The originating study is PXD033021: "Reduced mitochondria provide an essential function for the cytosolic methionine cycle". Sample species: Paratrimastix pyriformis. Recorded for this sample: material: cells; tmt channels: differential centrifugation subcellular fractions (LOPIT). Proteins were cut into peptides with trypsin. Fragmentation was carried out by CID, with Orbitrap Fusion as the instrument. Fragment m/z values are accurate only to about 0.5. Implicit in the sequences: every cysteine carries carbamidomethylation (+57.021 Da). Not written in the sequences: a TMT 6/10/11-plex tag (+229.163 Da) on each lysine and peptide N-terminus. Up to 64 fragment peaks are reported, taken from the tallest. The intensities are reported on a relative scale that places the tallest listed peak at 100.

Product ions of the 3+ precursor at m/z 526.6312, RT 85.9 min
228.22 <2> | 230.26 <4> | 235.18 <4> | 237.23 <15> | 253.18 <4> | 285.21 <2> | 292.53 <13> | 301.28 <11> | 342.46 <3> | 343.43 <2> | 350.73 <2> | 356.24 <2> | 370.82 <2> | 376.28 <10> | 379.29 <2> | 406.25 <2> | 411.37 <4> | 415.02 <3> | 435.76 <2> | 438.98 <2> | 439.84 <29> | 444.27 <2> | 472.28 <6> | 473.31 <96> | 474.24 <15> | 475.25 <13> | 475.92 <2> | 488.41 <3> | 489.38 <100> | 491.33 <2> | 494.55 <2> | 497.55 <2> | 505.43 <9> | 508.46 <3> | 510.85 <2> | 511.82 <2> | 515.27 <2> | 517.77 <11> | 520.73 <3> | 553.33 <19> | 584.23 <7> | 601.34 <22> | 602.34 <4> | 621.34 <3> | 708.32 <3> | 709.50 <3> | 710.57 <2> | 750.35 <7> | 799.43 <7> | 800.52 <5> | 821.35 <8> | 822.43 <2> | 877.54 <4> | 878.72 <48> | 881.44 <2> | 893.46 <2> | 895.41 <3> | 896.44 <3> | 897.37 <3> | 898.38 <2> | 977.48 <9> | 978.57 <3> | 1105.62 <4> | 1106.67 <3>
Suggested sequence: MM[+15.9949]LEAGVQPK
Certainty: about even, 55%
Other contenders: M[+15.9949]MLEAGVQPK (about even, 45%)
Same sequence; the site is what is uncertain.
From protein: Glutamine synthetase (PAPYR_6825, A0ABQ8UJ02)
Protein's organism: Paratrimastix pyriformis
Precursor neutral mass: 1576.872 Da
Peak assignments under the best match: 237.23 [y2²⁺], 301.28 [y3²⁺], 350.73 [y4²⁺], 376.28 [y1], 411.37 [b5²⁺], 439.84 [b6²⁺], 473.31 [y2], 474.24 [y2 13C], 489.38 [b7²⁺], 553.33 [b8²⁺], 601.34 [y3], 602.34 [y3 13C], 621.34 [b3], 750.35 [b4], 821.35 [b5], 822.43 [b5 13C], 977.48 [b7], 978.57 [b7 13C], 1105.62 [b8], 1106.67 [b8 13C]